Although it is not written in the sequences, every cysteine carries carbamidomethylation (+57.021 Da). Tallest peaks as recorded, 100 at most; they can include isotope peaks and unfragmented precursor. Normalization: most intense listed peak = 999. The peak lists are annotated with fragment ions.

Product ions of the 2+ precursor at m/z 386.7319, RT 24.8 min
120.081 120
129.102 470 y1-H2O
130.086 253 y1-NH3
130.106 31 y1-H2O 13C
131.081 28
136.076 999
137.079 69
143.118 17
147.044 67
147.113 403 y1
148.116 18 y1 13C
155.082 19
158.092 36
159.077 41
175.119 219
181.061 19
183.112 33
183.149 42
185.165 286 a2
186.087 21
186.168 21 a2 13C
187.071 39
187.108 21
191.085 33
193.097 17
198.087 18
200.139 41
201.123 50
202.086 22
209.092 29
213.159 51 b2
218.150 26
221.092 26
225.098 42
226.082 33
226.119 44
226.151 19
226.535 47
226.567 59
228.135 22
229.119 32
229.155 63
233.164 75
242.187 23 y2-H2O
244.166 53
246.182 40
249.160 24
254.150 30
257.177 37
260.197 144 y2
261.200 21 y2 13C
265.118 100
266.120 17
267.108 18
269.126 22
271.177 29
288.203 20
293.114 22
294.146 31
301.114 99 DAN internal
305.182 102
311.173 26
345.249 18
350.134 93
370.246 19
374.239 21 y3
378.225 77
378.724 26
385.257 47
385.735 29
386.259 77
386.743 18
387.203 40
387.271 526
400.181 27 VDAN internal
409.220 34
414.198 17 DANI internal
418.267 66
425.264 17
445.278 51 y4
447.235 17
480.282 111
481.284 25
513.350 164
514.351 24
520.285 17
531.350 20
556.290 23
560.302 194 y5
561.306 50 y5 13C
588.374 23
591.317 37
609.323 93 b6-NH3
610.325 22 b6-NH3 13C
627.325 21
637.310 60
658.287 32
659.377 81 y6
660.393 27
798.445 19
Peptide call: LVDANIK
Confidence: 0.99
Calculated monoisotopic mass: 771.4491 Da
Mass error: +0.2 ppm
Explained intensity: 33%
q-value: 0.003
Organism: Fervidobacterium pennivorans
Precursor neutral mass: 771.449 Da
Specificity: one end was not made by the enzyme
Order not shown by the fragments: none

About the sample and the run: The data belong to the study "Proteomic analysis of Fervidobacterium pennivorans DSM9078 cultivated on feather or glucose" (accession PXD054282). The biological source of the sample is Fervidobacterium pennivorans DSM 9078. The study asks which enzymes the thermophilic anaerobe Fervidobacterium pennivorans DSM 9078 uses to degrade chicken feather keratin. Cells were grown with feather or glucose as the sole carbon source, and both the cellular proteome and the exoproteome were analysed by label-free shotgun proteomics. The sample: strain: DSM 9078; genome: CP003260. Digested with trypsin. Instrument for these spectra: Orbitrap Exploris 480.